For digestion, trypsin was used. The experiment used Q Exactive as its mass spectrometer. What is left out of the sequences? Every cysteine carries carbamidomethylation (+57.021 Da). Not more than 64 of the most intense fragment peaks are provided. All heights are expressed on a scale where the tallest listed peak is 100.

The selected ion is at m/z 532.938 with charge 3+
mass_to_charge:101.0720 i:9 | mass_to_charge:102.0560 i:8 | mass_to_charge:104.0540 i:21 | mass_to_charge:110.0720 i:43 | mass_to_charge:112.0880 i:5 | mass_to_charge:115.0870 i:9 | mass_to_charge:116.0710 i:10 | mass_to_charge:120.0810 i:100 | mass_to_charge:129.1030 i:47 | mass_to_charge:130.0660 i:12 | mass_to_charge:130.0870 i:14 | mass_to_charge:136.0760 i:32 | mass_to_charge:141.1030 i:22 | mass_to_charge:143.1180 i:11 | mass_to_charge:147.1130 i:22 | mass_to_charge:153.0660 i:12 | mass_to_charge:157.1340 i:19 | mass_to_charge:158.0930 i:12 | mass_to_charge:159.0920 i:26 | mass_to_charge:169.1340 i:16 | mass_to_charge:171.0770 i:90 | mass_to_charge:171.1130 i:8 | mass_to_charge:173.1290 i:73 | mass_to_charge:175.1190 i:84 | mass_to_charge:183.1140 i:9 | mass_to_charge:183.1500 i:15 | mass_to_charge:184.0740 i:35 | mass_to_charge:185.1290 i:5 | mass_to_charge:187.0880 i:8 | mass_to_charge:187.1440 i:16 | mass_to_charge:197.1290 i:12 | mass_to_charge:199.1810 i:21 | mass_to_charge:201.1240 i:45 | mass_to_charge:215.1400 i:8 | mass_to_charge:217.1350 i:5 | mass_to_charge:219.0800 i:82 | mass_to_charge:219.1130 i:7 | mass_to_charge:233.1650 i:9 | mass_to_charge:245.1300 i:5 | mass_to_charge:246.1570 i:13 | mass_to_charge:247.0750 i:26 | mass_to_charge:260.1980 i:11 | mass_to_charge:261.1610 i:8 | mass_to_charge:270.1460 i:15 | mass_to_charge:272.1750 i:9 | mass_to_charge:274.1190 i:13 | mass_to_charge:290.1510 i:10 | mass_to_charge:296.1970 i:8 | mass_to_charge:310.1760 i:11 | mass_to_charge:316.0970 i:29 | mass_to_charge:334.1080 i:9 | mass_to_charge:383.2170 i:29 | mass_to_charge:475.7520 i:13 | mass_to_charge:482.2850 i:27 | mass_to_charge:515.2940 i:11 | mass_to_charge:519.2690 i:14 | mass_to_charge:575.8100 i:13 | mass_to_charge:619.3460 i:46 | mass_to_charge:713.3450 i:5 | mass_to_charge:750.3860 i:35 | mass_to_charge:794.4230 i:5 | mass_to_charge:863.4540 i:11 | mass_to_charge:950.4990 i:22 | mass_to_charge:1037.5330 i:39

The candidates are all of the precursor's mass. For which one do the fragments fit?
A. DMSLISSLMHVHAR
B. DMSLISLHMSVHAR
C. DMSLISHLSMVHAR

A

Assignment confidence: 99%
Identified fragments: 104.05 is immonium M, 110.07 is immonium H, 112.09 is immonium R-NH3, 158.09 is y1-NH3+, 173.13 is internal SL-CO, 175.12 is y1+, 183.11 is internal SL-H2O, 201.12 is internal SL, 219.08 is a2+, 245.13 is internal LM, 246.16 is y2+, 247.08 is b2+, 310.18 is y5++, 316.10 is b3-H2O+, 334.11 is b3+, 383.22 is y3+, 475.75 is y8++, 482.29 is y4+, 519.27 is y9++, 575.81 is y10++, 619.35 is y5+, 750.39 is y6+, 950.50 is y8+, 1037.53 is y9+